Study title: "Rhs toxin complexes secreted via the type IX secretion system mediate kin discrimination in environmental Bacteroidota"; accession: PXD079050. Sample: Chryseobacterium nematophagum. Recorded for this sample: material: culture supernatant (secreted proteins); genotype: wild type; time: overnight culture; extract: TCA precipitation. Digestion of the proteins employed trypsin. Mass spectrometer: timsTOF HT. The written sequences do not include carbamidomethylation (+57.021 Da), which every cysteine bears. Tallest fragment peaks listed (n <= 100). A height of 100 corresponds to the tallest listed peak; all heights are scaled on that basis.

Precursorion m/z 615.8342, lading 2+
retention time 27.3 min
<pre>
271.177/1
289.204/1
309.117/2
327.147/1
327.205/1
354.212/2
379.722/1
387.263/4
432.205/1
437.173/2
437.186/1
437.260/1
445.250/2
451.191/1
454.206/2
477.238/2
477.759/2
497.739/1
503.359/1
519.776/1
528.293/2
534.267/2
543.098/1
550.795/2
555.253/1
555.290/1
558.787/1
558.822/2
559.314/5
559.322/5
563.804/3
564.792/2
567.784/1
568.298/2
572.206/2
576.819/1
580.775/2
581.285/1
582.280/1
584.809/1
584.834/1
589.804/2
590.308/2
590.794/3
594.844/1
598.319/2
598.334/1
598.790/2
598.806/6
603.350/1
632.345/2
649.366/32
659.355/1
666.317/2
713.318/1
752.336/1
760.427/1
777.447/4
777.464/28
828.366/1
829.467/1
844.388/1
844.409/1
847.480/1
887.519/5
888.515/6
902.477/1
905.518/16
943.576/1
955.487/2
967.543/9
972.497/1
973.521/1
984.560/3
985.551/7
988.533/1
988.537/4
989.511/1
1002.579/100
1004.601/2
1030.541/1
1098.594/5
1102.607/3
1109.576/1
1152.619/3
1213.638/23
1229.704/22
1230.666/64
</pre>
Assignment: NNPQKFDVLR [99%]
Precursor error: +1.8 ppm | Backbone bonds with an ion: 6 of 9 | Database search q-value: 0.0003 | Neutral mass: 1229.654 Da
What each peak is:
271.177 → y2-NH3
309.117 → b3-NH3
354.212 → int PQK
437.173 → b4-NH3
454.206 → b4
519.776 → b9-H2O^2
558.822 → y9^2
632.345 → y5-NH3
649.366 → y5
760.427 → y6-NH3
777.464 → y6
844.388 → b7
887.519 → y7-H2O
905.518 → y7
984.560 → y8-H2O
985.551 → y8-NH3
1002.579 → y8
1098.594 → y9-H2O
1230.666 → precursor